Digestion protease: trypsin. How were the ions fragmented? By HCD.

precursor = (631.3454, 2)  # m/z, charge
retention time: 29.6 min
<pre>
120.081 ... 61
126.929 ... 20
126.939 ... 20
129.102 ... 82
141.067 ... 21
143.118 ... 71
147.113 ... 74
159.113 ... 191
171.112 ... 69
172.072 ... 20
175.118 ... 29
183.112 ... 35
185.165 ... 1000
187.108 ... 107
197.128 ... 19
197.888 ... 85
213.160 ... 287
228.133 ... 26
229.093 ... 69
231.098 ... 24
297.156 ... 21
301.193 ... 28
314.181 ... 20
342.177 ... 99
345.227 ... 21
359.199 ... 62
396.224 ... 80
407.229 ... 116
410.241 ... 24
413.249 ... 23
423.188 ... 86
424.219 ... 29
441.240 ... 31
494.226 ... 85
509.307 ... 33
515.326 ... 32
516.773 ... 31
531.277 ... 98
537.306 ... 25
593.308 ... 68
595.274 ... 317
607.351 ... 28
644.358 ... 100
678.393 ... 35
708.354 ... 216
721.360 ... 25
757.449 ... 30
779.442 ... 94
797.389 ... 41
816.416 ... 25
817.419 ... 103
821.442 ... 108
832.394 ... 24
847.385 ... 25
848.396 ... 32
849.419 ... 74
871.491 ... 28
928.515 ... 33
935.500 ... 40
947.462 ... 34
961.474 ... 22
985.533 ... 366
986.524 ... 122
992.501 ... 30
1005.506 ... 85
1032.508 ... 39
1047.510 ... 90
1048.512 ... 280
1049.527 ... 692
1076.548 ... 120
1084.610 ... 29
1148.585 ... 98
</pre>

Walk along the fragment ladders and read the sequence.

The precursor ion (m/z 631.3454, charge 2+) has a neutral mass of 1260.676 Da.

Beginning at water plus a proton (19.018), read the y ions from the C-terminus:
y1 147.113: +128.095 = K
y3 423.188: +276.075 = a gap (could be E + M(+15.99), in either order)
y4 494.226: +71.038 = A
y5 595.274: +101.048 = T
y6 708.354: +113.080 = L/I
y7 821.442: +113.088 = L/I
y8 935.500: +114.058 = N
y9 992.501: +57.001 = G
y10 1049.527: +57.026 = G
y11 1148.585: +99.058 = V
From: last y ion; to: whole peptide (MH+); difference: 113.10 = L/I

We read the b series from the N-terminus, starting from a proton (1.007):
b2 213.160: +212.153 = a gap (could be L/I + V, in either order)
b? 441.240: +228.080 = a gap (could be M + P, or N + N, in either order)
b? 986.524: +545.284 = a stretch of undetermined residues
Subtracting water and the last b ion from MH+: 257.15 = a gap (could be E + K, or R + T, in either order)

Across the two ladders, b 986.524 to the complement of y 423.188: 147.02 = M(+15.99)
Across the two ladders, b 986.524 to the complement of y 147.113: 129.05 = E

Matched to IVGGNLITAM[Oxidation]EK, 1260.675 Da calc. Telling L from I takes more than these masses.

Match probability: 0.99
Ion assignments: y1 (147.113); y3 (423.188); y4 (494.226); y5 (595.274); y6 (708.354); y7 (821.442); y8 (935.500); y9 (992.501); y10 (1049.527); y11 (1148.585); b2 (213.160); b5 (441.240); b10 (986.524); y1-H2O (129.102); y5-CH4SO (531.277); y6-CH4SO (644.358); y8-CH4SO (871.491); y10-CH4SO (985.533); y10-NH3 (1032.508); b5-NH3 (424.219); b6-NH3 (537.306); a2 (185.165); a5 (413.249); internal-GN (172.072); internal-NL (228.133); internal-GGN (229.093); internal-GGNL (342.177)